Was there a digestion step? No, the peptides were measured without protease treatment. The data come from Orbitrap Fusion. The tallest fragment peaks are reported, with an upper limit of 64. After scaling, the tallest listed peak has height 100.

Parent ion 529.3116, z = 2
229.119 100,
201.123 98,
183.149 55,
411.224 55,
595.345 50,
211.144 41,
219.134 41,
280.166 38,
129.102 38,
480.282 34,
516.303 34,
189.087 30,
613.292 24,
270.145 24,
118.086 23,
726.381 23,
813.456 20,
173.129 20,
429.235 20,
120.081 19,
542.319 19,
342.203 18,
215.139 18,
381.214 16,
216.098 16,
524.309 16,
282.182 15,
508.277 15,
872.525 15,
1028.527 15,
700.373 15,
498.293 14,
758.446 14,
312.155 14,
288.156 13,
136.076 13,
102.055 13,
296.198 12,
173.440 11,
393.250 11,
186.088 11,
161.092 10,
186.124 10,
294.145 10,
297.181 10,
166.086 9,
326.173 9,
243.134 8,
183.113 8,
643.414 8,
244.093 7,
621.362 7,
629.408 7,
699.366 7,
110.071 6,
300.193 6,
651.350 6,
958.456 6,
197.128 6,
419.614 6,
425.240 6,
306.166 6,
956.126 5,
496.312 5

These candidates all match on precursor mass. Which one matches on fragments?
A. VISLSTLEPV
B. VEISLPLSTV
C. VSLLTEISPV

B fits best. Matched b and y ion counts: 3 for A, 8 for B and 3 for C.

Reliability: 0.99
Explained peaks: y1 at 118.086, y2 at 219.134, y3 at 306.166, y5 at 516.303, b2 at 229.119, b3 at 342.203, b4 at 429.235, b5 at 542.319, y3-H2O at 288.156, y5-H2O at 498.293, b4-H2O at 411.224, b5-H2O at 524.309, b6-H2O at 621.362, a2 at 201.123, imm. E at 102.055